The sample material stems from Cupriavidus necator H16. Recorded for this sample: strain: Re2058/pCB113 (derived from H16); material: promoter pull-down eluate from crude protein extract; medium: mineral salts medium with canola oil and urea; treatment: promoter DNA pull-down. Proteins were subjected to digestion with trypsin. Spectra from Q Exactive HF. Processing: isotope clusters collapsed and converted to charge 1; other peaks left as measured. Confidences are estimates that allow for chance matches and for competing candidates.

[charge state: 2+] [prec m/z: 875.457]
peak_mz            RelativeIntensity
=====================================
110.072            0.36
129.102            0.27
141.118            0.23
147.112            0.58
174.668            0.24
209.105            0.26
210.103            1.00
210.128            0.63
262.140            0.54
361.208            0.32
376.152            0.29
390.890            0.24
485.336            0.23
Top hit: HARPNPMLGTTGGVVDK [90%]
Formula: C74H124N24O23S
Theoretical neutral mass: 1748.8992 Da
Share of listed intensity explained: 45%
Bond coverage: 4 of 16
Source protein: Large ribosomal subunit protein uL24 (rplX, Q0K630)
Species: Cupriavidus necator
Neutral mass: 1748.899 Da
Residues whose order the peaks leave open: H1-A2, R3-V14
Peak labels:
110.072	imm. H
129.102	y(1)-18
147.112	y(1)
209.105	b(2)
262.140	y(2)
361.208	y(3)